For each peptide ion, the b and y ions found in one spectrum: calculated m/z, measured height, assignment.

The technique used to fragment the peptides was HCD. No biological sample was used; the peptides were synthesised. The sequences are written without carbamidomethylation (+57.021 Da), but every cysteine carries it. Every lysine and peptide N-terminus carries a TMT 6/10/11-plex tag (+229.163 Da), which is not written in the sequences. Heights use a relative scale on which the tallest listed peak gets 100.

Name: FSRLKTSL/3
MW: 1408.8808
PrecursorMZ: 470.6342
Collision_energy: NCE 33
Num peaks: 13
132.102 52 y1
219.134 100 y2
310.690 72 b3++
320.182 17 y3
367.232 17 b4++
377.239 55 b1
464.271 41 b2
473.816 21 y6++
517.332 59 y7++
620.372 14 b3
677.440 41 y4
733.456 7 b4
790.524 28 y5

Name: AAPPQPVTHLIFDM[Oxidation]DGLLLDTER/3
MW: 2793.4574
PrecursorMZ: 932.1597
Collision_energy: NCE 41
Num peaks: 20
175.119 20 y1
301.207 25 b1
304.162 5 y2
372.244 72 b2
405.209 39 y3
469.297 17 b3
520.236 7 y4
564.822 18 b9++
621.364 13 b10++
633.320 5 y5
677.906 1 b11++
694.409 100 b5
746.404 6 y6
791.461 1 b6
808.954 2 b13++
890.530 16 b7
916.510 43 y8
991.577 22 b8
1031.537 6 y9
1440.667 2 y12

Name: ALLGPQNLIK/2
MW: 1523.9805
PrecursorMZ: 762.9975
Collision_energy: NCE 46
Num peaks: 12
301.207 100 b1
376.276 32 y1
414.291 66 b2
489.360 17 y2
527.375 26 b3
584.397 24 b4
602.444 6 y3
716.487 4 y4
809.508 5 b6
923.551 6 b7
941.598 2 y6
998.620 3 y7

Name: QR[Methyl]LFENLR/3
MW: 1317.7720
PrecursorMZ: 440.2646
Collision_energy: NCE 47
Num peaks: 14
120.081 100 F immonium
175.119 86 y1
264.676 21 b2++
288.203 12 y2
321.218 6 b3++
358.229 41 b1
394.753 8 b4++
402.246 24 y3
459.274 15 b5++
516.295 8 b6++
531.289 24 y4
678.357 29 y5
791.441 17 y6
917.541 2 b5

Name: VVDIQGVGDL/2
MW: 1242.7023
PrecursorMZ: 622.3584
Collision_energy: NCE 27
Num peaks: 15
132.102 21 y1
247.129 21 y2
304.150 20 y3
329.239 2 b1
403.219 8 y4
428.307 4 b2
460.240 18 y5
543.334 27 b3
588.299 4 y6
656.418 34 b4
784.477 78 b5
841.498 100 b6
940.567 40 b7
997.588 14 b8
1112.615 12 b9

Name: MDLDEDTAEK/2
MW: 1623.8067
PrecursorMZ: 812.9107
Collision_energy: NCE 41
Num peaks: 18
361.211 23 b1
376.276 50 y1
476.238 100 b2
505.318 16 y2
576.355 16 y3
589.322 13 b3
677.403 26 y4
704.349 52 b4
792.430 7 y5
833.391 13 b5
921.473 9 y6
948.418 43 b6
1036.500 4 y7
1049.466 9 b7
1120.503 5 b8
1149.584 4 y8
1249.546 4 b9
1264.611 3 y9

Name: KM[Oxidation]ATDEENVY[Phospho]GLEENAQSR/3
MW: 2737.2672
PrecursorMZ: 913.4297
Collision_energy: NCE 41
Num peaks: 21
175.119 98 y1
262.151 53 y2
294.218 35 b1++
367.735 12 b2++
390.210 37 y3
403.254 6 b3++
453.778 7 b4++
461.247 58 y4
511.291 60 b5++
575.290 100 y5
575.813 22 b6++
587.428 48 b1
640.334 37 b7++
697.355 64 b8++
704.332 81 y6
746.890 10 b9++
833.375 55 y7
946.459 22 y8
1003.480 93 y9
1246.510 31 y10
1345.578 13 y11

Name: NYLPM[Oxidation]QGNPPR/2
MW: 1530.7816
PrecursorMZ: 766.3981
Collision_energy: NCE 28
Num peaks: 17
175.119 4 y1
272.172 3 y2
344.213 32 b1
369.224 34 y3
483.267 2 y4
507.276 44 b2
540.289 6 y5
620.361 100 b3
668.347 5 y6
717.413 3 b4
864.449 3 b5
912.436 49 y8
992.507 2 b6
1025.520 8 y9
1049.529 3 b7
1163.572 19 b8
1188.583 6 y10

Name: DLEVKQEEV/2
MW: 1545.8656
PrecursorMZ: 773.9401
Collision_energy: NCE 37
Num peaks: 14
118.086 3 y1
345.197 87 b1
458.281 26 b2
522.329 43 b5++
586.358 47 b6++
587.324 100 b3
650.879 84 b7++
686.392 49 b4
715.401 99 b8++
861.488 37 y5
960.556 32 y6
1043.650 4 b5
1089.599 14 y7
1202.683 23 y8

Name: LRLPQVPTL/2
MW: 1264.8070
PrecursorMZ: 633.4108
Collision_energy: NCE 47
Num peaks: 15
132.102 9 y1
233.150 60 y2
330.202 36 y3
343.254 25 b1
355.250 31 b4++
419.279 100 b5++
429.271 2 y4
468.813 7 b6++
499.355 43 b2
517.340 4 b7++
612.439 9 b3
709.492 17 b4
837.551 43 b5
923.567 2 y8
936.619 5 b6

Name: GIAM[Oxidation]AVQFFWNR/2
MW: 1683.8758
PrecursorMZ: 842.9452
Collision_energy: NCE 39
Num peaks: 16
175.119 75 y1
287.192 100 b1
289.162 16 y2
400.276 92 b2
471.313 72 b3
475.241 21 y3
618.348 17 b4
622.310 16 y4
689.385 21 b5
769.378 23 y5
788.454 22 b6
897.437 19 y6
916.512 16 b7
996.505 22 y7
1063.581 8 b8
1067.542 36 y8

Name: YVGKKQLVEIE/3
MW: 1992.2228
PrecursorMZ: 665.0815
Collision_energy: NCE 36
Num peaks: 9
148.060 100 y1
261.145 75 y2
393.234 75 b1
492.302 50 b2
696.453 25 b6++
752.995 50 b7++
801.006 25 y10++
802.529 25 b8++
867.050 75 b9++

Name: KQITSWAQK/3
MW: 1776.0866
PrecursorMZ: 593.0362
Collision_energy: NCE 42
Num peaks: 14
294.218 6 b1++
358.247 50 b2++
376.276 100 y1
414.789 17 b3++
465.313 16 b4++
504.334 34 y2
508.829 28 b5++
575.371 41 y3
601.869 10 b6++
637.387 8 b7++
715.487 10 b2
761.451 12 y4
848.483 19 y5
949.530 14 y6